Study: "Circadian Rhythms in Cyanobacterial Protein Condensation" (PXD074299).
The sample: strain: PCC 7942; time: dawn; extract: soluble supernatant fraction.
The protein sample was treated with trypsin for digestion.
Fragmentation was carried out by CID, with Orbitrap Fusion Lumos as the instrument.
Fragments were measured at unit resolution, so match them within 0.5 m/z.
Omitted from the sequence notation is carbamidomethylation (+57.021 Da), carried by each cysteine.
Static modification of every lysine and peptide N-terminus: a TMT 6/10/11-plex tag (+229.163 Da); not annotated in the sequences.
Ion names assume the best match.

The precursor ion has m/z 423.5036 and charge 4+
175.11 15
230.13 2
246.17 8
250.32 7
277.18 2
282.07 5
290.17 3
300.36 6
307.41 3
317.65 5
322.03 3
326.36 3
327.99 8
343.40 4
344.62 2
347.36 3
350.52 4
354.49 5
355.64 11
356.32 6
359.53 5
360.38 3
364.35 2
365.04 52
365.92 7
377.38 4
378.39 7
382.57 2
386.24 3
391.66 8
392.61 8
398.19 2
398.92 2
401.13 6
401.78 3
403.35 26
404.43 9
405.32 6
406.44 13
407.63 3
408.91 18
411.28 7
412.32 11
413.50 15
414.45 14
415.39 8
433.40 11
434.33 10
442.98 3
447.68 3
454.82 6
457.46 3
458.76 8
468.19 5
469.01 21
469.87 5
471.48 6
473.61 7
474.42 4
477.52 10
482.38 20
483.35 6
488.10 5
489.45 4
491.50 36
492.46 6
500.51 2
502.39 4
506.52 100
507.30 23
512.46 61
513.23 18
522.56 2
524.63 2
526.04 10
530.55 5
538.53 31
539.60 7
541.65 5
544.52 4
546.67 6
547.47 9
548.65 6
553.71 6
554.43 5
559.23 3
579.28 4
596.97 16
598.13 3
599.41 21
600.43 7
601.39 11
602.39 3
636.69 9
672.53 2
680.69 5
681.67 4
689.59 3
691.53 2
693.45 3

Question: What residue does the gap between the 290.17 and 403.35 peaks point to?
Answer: The residue matching the gap of 113.18 is leucine or isoleucine (L/I), residue mass 113.08.

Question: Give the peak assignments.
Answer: 175.11 (y1) | 290.17 (y2) | 403.35 (y3) | 502.39 (y4) | 599.41 (y5) | 491.50 (y8²⁺) | 596.97 (y10²⁺) | 343.40 (b1) | 469.01 (b6²⁺) | 365.04 (b7³⁺) | 506.52 (b11³⁺) | 482.38 (b2-NH3 or y8-H2O²⁺) | 600.43 (y5 13C)

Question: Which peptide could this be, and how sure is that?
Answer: {"LRPNPERPVIDR": 0.99}

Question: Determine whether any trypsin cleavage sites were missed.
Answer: Count: 0.

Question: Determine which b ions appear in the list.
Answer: b1, b6, b7 and b11.